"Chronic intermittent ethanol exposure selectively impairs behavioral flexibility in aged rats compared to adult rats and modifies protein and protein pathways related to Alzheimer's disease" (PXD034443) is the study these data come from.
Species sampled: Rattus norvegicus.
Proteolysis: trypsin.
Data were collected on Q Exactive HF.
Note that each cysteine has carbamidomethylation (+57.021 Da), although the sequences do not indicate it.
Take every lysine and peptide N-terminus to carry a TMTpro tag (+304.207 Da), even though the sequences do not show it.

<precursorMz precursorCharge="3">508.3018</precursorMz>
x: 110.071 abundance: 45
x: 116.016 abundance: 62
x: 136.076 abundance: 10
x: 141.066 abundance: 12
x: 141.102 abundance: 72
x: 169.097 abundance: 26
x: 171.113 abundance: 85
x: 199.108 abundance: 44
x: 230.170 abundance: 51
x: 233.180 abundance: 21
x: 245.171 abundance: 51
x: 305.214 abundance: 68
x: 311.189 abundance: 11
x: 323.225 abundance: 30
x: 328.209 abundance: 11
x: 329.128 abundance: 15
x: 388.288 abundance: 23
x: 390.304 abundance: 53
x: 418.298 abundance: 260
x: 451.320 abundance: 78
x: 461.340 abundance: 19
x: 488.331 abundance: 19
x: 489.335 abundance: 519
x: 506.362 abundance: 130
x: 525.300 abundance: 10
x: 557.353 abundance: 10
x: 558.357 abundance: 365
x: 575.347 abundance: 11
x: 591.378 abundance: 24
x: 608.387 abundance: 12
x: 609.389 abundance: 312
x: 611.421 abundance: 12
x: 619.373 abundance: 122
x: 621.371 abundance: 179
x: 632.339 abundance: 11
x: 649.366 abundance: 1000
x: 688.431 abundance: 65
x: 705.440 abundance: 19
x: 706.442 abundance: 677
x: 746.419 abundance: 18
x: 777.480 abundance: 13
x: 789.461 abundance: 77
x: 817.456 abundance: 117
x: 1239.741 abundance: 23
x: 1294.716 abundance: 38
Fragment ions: int PA-CO at 141.102, int PA at 169.097, int PT-CO at 171.113, int PT at 199.108, intact tag at 305.214, int ACP at 329.128, a1 at 390.304, b1 at 418.298, y1 at 451.320, a2 at 461.340, b2 at 489.335, y3-H2O at 591.378, y3 at 609.389, a3 at 621.371, b3 at 649.366, y4-H2O at 688.431, y4 at 706.442, b4 at 746.419, y5 at 777.480, a5 at 789.461, b5 at 817.456
Likeliest peptide: LACPAPTGK
Conf.: secure, 99%
Also possible: none
PTMs: only the fixed ones; Molecular formula: C55[13C]14H117N13[15N]4O18S; Theoretical neutral mass: 1521.8834 Da; Explained intensity: 77%; Bond coverage: 7 of 8; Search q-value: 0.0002; Neutral mass: 1521.884 Da; Order not fixed by the main ion series: T7-G8